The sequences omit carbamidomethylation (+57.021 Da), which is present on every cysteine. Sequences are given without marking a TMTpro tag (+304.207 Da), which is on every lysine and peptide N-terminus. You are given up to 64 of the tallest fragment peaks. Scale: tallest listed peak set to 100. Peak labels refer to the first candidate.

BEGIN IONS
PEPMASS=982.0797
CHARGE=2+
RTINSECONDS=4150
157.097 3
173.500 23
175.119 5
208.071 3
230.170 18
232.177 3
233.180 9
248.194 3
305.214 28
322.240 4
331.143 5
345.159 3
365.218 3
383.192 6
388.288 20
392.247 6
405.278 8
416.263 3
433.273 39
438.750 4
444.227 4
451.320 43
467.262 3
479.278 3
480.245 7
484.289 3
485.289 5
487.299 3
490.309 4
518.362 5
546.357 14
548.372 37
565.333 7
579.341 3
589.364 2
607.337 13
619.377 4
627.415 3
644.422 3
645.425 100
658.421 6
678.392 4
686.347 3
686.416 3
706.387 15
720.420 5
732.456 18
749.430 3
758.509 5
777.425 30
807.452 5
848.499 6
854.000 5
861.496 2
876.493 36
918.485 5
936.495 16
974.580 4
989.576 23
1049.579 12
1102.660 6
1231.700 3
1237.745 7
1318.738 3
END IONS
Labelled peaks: 451.320: y1; 548.372: y2; 645.425: y3; 732.456: y4; 861.496: y5; 974.580: y6; 433.273: b1; 546.357: b2; 706.387: b3; 777.425: b4; 876.493: b5; 989.576: b6; 1102.660: b7; 1231.700: b8; 1318.738: b9; 627.415: y3-H2O; 479.278: y6-NH3(2+); 405.278: a1; 518.362: a2; 678.392: a3; 749.430: a4; 848.499: a5; 331.143: int(CAV); 345.159: int(ICA); 444.227: int(ICAV); 305.214: intact tag
Best hit: QICAVILESPPK
Match probability: 99%
Could also be: n/a
Modified residues: only the fixed ones | Error: -1.1 ppm | Matched intensity: 65% | Cleavages seen: 11 of 11 | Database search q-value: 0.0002 | Source protein: Poly(rC) binding protein 4 (Pcbp4, A0A8I5ZYH1) | Location: 165-176 | Taxon: Rattus norvegicus | Observed mass: 1962.145 Da | Order taken from the database: none

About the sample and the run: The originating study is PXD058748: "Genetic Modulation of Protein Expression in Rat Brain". The biological material was derived from Rattus norvegicus. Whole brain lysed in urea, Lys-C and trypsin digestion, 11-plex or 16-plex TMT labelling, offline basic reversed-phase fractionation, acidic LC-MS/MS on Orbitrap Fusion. Sample conditions: material: whole brain. The digestion used trypsin. Mass spectrometer Orbitrap Fusion, fragmentation HCD.